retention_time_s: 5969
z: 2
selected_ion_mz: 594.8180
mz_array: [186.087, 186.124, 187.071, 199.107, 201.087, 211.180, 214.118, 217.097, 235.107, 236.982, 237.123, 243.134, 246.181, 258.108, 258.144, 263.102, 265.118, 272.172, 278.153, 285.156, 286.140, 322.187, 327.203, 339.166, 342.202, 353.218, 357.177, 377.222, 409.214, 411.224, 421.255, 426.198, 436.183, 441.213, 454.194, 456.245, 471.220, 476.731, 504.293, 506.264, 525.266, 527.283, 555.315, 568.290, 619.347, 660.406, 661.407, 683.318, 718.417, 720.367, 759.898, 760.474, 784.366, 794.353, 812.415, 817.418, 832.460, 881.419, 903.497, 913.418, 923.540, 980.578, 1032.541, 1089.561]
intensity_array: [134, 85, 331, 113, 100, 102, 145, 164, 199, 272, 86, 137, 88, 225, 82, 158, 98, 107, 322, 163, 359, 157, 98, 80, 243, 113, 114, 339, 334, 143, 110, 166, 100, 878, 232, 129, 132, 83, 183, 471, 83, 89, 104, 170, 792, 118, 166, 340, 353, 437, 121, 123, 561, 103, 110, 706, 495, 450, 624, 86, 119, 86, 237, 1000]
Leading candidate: VGEANVIEVMK
Est. probability: 99%
Mods: none
Elemental formula: C51H89N13O17S
Theoretical neutral mass: 1187.6220 Da
Mass error: -0.5 ppm
Intensity explained: 44%
Cleavages seen: 9 of 10
From protein: Phosphoglucomutase/phosphomannomutase family protein (CT0260, Q8KFR2)
Location: 316-326
Organism: Chlorobaculum tepidum
Observed mass: 1187.621 Da
Explained peaks: 258.108 int(GEA), 258.144 a3, 278.153 y2, 285.156 int(ANV), 286.140 b3, 327.203 int(NVI), 339.166 b4-H2O, 342.202 int(VIE), 357.177 b4, 377.222 y3, 454.194 b5-NH3, 456.245 int(NVIE), 471.220 b5, 506.264 y4, 619.347 y5, 718.417 y6, 812.415 b8, 832.460 y7, 903.497 y8, 1032.541 y9, 1089.561 y10

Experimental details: Source organism: Chlorobaculum tepidum TLS. Recorded for this sample: material: whole cell lysate; time: 40 hours post incubation. The digesting enzyme was trypsin. Note that fragmentation was by HCD.